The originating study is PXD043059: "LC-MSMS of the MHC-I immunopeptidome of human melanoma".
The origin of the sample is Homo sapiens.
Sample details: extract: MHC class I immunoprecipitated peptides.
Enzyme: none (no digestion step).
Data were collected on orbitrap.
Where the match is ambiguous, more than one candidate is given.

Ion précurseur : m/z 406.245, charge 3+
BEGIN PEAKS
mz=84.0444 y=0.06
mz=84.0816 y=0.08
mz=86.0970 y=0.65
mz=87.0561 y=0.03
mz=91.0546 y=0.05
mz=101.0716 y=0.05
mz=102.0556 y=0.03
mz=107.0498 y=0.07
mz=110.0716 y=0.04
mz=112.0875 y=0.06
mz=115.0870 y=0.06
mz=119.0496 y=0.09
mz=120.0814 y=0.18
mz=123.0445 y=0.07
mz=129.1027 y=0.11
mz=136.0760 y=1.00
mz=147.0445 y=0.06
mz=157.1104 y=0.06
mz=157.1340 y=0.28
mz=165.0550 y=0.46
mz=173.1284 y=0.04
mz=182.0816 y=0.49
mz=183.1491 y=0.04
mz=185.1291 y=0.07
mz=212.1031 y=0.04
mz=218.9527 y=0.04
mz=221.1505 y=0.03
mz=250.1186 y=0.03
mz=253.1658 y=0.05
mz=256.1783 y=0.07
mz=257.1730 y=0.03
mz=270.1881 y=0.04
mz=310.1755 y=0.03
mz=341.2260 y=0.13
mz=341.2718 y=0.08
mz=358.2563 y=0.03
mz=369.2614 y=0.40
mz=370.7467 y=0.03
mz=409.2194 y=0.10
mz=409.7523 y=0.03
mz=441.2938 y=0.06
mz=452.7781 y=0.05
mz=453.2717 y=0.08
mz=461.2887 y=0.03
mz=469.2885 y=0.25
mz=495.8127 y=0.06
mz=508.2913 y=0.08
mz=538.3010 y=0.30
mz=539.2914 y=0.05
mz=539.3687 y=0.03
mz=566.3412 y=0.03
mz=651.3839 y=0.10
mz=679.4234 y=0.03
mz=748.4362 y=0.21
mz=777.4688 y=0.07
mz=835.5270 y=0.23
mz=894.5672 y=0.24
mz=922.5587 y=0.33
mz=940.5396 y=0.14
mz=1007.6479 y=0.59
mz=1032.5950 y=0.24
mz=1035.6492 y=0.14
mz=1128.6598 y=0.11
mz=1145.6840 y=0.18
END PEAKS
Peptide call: ALRQPIRSLY
ID confidence: 0.99
Modifications: none; Chemical formula: C55H93N17O14; Share of listed intensity explained: 68%; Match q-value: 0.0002; Protein match: KICSTOR complex protein SZT2 (SZT2, Q5T011); Observed mass: 1215.713 Da
Annotation:
84.0444	imm. Q-NH3
86.0970	imm. L/I
101.0716	imm. Q
112.0875	imm. R-NH3
136.0760	imm. Y
157.1340	a2
182.0816	y1
185.1291	b2
341.2260	b3
409.7523	b7-NH3++
441.2938	a4
452.7781	b8-H2O++
453.2717	b8-NH3++
469.2885	b4
508.2913	y8-NH3++
538.3010	y4
566.3412	b5
651.3839	y5
679.4234	b6
748.4362	y6
835.5270	b7
894.5672	a8
922.5587	b8
1007.6479	a9
1032.5950	y8
1035.6492	b9
1128.6598	y9-NH3
1145.6840	y9